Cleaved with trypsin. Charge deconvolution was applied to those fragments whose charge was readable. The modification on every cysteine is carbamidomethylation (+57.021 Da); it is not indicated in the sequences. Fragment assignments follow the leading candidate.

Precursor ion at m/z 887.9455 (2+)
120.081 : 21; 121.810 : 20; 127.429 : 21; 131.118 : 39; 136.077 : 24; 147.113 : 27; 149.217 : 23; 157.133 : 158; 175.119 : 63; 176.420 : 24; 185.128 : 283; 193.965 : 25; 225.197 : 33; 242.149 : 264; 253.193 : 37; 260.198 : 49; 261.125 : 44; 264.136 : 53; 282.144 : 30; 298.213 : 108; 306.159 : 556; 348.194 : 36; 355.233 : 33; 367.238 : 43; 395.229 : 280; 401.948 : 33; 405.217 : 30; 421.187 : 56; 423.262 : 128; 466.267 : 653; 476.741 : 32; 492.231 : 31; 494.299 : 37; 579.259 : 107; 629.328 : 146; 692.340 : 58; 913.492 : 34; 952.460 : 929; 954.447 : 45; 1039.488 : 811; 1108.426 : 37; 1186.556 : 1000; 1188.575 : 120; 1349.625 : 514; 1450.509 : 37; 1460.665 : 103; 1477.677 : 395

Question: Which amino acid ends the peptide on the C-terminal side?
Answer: Arginine [R].

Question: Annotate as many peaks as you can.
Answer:
120.081 → immonium F
136.077 → immonium Y
157.133 → a2
175.119 → y1
185.128 → b2
242.149 → int. IQ
261.125 → int. PY
298.213 → b3
306.159 → y2
355.233 → int. LIQ
421.187 → y3
579.259 → y5
692.340 → y6
952.460 → y8
1039.488 → y9
1186.556 → y10
1349.625 → y11
1477.677 → y12

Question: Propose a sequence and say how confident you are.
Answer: ALIQYFSPYLSADMR (confidence 0.99)

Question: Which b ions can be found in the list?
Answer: b2 and b3.

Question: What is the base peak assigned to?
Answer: The signal at m/z 1186.556 corresponds to y10, namely the last 10 residues (FSPYLSADMR), charge 1+.

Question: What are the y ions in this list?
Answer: y1, y2, y3, y5, y6, y8, y9, y10, y11 and y12.

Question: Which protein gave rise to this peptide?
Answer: COP9 signalosome complex subunit 1 (LOC118272839, A0A2H1W709, Spodoptera frugiperda), residues 359 to 373 (shared; other genes: 1).